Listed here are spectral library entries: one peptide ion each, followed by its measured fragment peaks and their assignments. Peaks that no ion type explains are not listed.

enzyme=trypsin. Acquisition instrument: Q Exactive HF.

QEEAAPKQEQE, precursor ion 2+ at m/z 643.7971
(130.049,16%) [y_1-H2O]; (141.102,11%) [AP-CO internal]; (148.060,18%) [y_1]; (169.096,14%) [AP internal];
(201.087,18%) [EA internal]; (226.155,75%) [PK internal]; (230.113,31%) [a_2]; (240.097,56%) [b_2-H2O];
(240.133,52%) [AAP internal]; (241.081,100%) [b_2-NH3]; (258.108,62%) [b_2]; (259.090,24%) [y_2-NH3];
(276.118,11%) [y_2]; (297.192,8%) [APK internal]; (354.214,41%) [PKQ internal]; (369.138,29%) [b_3-H2O];
(370.124,73%) [b_3-NH3]; (387.151,15%) [b_3]; (440.177,42%) [b_4-H2O]; (441.162,34%) [b_4-NH3];
(483.257,29%) [PKQE internal]; (511.214,49%) [b_5-H2O]; (515.207,13%) [y_4-H2O]; (611.313,20%) [PKQEQ internal];
(661.313,12%) [y_5]; (740.356,11%) [y_6-H2O]; (741.344,20%) [y_6-NH3]; (758.368,76%) [y_6];
(829.399,13%) [y_7]
Match probability: 0.99

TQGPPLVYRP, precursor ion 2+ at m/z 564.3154
(127.086,15%) [GP-CO internal]; (136.076,100%) [immonium Y]; (155.081,18%) [GP internal]; (183.150,21%) [PL-CO internal];
(211.144,18%) [PL internal]; (230.115,32%) [b_2]; (435.234,20%) [y_3]; (534.304,32%) [y_4];
(647.388,29%) [y_5]; (744.435,67%) [y_6]; (841.491,32%) [y_7]; (898.516,96%) [y_8]
Match probability: 0.99

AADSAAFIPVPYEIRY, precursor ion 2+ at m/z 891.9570
(120.081,37%) [immonium F]; (136.076,10%) [immonium Y]; (143.082,18%) [b_2]; (230.115,16%) [a_3];
(258.108,19%) [b_3]; (274.102,12%) [ADS internal]; (327.130,13%) [b_4-H2O]; (345.139,16%) [b_4];
(390.162,10%) [PYE internal]; (398.170,10%) [b_5-H2O]; (451.266,16%) [y_3]; (487.219,17%) [b_6];
(823.400,13%) [y_6-NH3]; (840.420,19%) [y_6]; (1036.541,100%) [y_8]; (1149.619,18%) [y_9];
(1296.685,16%) [y_10]
Match probability: 0.99